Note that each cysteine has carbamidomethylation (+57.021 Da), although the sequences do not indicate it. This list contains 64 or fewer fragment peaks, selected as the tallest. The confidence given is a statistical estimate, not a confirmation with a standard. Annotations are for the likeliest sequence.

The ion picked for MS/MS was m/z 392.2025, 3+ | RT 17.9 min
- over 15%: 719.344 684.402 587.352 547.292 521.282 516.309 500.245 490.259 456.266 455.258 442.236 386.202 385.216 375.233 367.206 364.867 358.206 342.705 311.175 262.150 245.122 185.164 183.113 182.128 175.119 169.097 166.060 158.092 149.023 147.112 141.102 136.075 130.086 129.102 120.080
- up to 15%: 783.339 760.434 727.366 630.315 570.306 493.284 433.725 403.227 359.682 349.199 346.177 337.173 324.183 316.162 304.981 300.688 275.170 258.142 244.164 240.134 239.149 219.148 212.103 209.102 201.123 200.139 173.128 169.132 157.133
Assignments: 175.119 is y1+ | 262.150 is y2+ | 375.233 is y3+ | 490.259 is y4+ | 158.092 is y1-NH3+ | 245.122 is y2-NH3+ | 358.206 is y3-NH3+ | 367.206 is b3-NH3+ | 521.282 is b5-NH3+ | 783.339 is b7-NH3+ | 200.139 is a2+ | 386.202 is precursor-H2O+++
Interpretation: QVRPGM(+15.99)DLSR
Chance of being right: 90%
Modified residues: oxidation on M6
Monoisotopic mass: 1173.5924 Da
Matched intensity: 32%
Bonds covered: 4 of 9
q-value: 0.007
From protein: Oxysterol-binding protein-related protein 8 (Osbpl8, B9EJ86)
Organism: Mus musculus
Measured neutral mass: 1173.586 Da

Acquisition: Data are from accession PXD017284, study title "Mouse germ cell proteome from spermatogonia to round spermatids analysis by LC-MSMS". Taxonomy: Mus musculus. Lysis in urea/thiourea/SDS buffer, DTT reduction, IAM alkylation, trypsin digestion; high-pH reversed-phase fractionation into five fractions; Ultimate 3000 nanoLC with Q Exactive HF data-dependent MS/MS. Experimental condition: material: male germ cells; fraction: fraction 3. Peptides were produced with trypsin as the protease. Fragmentation by HCD; spectra measured on Q Exactive HF.